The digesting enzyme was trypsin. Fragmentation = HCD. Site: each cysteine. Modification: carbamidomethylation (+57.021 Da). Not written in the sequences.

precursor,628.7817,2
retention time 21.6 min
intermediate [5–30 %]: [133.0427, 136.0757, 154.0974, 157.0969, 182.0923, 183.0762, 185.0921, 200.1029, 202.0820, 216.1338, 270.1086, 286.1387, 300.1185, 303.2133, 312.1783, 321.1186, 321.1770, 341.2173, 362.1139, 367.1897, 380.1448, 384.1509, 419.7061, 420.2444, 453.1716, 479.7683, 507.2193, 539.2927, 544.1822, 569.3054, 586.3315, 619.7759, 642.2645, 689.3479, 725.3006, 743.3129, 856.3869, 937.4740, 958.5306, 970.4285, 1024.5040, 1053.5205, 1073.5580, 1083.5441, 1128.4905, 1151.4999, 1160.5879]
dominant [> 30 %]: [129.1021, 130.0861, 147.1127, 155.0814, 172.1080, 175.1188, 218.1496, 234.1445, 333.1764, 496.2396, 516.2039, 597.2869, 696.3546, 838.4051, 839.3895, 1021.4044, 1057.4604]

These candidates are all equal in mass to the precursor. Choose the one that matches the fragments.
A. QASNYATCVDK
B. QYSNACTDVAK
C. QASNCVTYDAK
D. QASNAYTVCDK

Answer C: QASNCVTYDAK. Counting the matched b and y ions gives 6 for A, 3 for B, 11 for C and 6 for D.

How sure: 99%
Ions assigned:
y1 147.1127
y2 218.1496
y3 333.1764
y4 496.2396
y5 597.2869
y6 696.3546
y7 856.3869
y8 970.4285
y9 1057.4604
y10 1128.4905
b2 200.1029
y1-18 129.1021
y1-17 130.0861
b2-18 182.0923
b2-17 183.0762
b3-17 270.1086
b4-17 384.1509
b5-17 544.1822
b6-18 642.2645
b7-18 743.3129
b9-18 1021.4044
a2 172.1080
precursor-18^2 619.7759
internal-SN 202.0820
internal-SNC 362.1139
internal-TYD 380.1448
Imm-C(cam) 133.0427
Imm-Y 136.0757